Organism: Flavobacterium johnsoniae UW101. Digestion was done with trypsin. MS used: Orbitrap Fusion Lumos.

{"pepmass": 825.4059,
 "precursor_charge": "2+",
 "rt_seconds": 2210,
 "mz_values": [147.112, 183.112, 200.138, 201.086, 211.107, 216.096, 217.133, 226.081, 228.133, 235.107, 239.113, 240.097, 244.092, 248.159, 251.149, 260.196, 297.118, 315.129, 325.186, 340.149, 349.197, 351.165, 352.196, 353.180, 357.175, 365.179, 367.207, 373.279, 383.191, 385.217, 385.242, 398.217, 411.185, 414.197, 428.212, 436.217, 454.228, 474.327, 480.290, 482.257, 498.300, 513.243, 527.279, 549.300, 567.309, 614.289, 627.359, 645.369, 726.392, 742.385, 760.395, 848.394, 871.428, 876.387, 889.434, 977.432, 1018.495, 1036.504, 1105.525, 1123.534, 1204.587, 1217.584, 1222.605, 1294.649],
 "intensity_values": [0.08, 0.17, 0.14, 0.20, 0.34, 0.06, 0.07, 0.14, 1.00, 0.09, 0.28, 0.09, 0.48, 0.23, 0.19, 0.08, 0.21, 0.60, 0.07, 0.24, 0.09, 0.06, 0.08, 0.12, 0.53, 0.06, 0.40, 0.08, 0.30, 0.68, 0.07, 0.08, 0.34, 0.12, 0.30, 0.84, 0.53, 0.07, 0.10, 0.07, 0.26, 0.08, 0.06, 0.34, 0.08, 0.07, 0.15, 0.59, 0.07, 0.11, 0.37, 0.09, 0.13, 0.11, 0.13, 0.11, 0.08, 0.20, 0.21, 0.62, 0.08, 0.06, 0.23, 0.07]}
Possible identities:
1. LNEAVSFEN[Deamidated]FLHTK (firm)
Modified residues: deamidation on N9 | Formula: C75H112N18O24 | Calculated monoisotopic mass: 1648.8097 Da | Precursor error: -7.5 ppm | Intensity explained: 79% | Protein: oxoglutarate dehydrogenase (succinyl-transferring) (kgd, A5FKI2) | Observed mass: 1648.797 Da
Assignments: y1 147.112, a2 200.138, int. EA 201.086, b2-NH3 211.107, int. NE-CO 216.096, int. NE-H2O 226.081, b2 228.133, int. SF 235.107, int. HT 239.113, int. NE 244.092, y2 248.159, int. LH 251.149, int. NEA-H2O 297.118, int. NEA 315.129, b3-NH3 340.149, int. LHT 352.196, b3 357.175, y3-H2O 367.207, y3 385.217, int. FLH 398.217, b4-NH3 411.185, int. NEAV 414.197, b4 428.212, y7-H2O 2+ 436.217, y4-H2O 480.290, y4 498.300, int. N[Deamidated]FLH 513.243, b5 527.279, y5-H2O 627.359, y5 645.369, y6-H2O 742.385, y6 760.395, y7-H2O 871.428, y7 889.434, y8-H2O 1018.495, y8 1036.504, y9-H2O 1105.525, y9 1123.534, y10-H2O 1204.587, y10 1222.605